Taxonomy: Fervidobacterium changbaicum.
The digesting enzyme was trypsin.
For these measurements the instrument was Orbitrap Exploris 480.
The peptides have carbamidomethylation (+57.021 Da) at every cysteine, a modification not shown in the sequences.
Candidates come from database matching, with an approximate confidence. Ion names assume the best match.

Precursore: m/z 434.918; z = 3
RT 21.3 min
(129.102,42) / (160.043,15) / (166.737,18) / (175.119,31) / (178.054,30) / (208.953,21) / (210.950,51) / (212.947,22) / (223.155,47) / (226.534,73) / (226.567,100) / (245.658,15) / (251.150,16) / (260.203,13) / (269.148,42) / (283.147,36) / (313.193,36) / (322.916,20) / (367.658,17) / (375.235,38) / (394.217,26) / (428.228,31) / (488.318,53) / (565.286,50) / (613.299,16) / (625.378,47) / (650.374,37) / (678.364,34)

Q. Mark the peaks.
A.
m/z 175.119: y1 +R
m/z 375.235: y3 +IS
m/z 488.318: y4 +I
m/z 625.378: y5 +H
m/z 313.193: y5 2+
m/z 428.228: b4
m/z 565.286: b5 +H
m/z 283.147: b5 2+
m/z 678.364: b6 +L
m/z 650.374: a6

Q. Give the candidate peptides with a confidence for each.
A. RDVGHLHIISR
Confidence: high, 99%
Runners-up: none found

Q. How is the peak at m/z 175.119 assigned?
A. The peak at m/z 175.119 belongs to y1, i.e. the last residue (R), charge 1+.